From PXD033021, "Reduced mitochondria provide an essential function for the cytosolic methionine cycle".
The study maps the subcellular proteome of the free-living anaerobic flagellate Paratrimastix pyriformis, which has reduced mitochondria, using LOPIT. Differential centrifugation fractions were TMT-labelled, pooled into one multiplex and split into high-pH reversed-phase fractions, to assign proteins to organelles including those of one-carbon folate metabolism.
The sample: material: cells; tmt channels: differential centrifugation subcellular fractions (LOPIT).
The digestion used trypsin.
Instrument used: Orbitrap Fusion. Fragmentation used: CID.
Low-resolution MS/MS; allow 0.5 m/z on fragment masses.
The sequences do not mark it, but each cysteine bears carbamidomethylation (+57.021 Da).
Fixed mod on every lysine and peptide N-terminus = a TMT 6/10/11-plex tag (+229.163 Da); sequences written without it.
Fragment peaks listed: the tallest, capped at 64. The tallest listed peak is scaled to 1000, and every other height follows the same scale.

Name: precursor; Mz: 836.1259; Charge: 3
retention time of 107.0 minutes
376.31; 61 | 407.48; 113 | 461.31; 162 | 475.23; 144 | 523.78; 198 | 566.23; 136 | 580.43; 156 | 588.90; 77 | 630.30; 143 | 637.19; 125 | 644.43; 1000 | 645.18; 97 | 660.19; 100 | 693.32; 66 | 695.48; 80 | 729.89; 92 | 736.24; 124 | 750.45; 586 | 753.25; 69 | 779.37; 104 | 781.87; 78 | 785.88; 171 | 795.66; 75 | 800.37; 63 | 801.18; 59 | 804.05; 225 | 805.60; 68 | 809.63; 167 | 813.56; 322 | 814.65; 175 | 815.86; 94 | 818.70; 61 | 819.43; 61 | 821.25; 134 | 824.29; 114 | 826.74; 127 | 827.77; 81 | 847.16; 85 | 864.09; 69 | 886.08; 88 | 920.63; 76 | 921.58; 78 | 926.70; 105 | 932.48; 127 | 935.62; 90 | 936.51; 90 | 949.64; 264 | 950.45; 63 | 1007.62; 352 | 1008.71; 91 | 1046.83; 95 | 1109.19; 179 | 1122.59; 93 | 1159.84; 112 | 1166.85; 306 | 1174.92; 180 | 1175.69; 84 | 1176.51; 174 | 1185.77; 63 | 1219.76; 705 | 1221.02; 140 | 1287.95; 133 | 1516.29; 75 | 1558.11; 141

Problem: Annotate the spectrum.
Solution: {"y4": 566.23, "y5 +A": 637.19, "y8 +VTV": 936.51, "y9 +A": 1007.62, "y10 +D": 1122.59, "y11 +P": 1219.76, "y14(2+) +PIQ": 779.37, "y17(2+) +NPA": 920.63, "b7": 949.64, "b8 +P": 1046.83, "b9 +I": 1159.84, "b9(2+)": 580.43, "b10 +Q": 1287.95, "b10(2+)": 644.43, "b11(2+) +P": 693.32, "b12(2+) +D": 750.45, "b13(2+) +A": 785.88, "b15(2+) +VT": 886.08, "b16(2+) +V": 935.62, "b19(2+) +AFE": 1109.19, "b20(2+) +D": 1166.85, "y7-18": 819.43, "b14-18(2+)": 826.74, "b16-18(2+)": 926.70, "y6 or y20(3+)": 736.24, "b7 13C": 950.45, "y9 13C": 1008.71}

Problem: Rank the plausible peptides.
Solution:
1) AIRPNPAPIQPDAVTVAFEDR - 99%

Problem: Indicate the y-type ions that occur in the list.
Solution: y4, y5, y8, y9, y10, y11, y14 and y17.